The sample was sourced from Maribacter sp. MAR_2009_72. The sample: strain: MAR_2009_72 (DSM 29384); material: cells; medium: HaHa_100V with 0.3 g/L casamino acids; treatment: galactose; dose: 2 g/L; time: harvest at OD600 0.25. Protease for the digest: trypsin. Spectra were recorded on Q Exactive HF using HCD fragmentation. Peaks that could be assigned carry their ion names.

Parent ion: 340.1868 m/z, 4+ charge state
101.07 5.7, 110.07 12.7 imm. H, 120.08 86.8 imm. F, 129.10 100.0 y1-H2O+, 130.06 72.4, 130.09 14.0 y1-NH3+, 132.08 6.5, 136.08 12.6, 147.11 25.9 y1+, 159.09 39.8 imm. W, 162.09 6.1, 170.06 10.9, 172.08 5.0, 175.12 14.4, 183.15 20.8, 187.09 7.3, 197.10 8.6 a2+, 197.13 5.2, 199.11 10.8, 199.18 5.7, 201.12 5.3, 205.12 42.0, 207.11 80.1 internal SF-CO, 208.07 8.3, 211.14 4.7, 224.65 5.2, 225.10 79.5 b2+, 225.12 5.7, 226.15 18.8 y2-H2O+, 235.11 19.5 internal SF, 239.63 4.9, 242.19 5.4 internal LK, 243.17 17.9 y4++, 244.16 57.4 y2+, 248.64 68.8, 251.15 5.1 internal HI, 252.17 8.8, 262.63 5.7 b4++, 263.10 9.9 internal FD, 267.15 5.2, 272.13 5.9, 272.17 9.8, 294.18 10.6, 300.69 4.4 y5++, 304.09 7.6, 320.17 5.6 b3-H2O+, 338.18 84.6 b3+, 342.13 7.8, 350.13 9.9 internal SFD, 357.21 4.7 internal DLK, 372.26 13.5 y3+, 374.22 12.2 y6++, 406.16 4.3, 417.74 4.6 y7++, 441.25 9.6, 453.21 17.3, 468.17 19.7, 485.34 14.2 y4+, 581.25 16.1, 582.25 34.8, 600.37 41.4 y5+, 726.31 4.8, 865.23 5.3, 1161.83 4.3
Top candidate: SHIWSFDLKPK
Assignment confidence: secure, 99%
Monoisotopic mass: 1356.7190 Da; Precursor neutral mass: 1356.718 Da; Residues the ladder does not order: S1-H2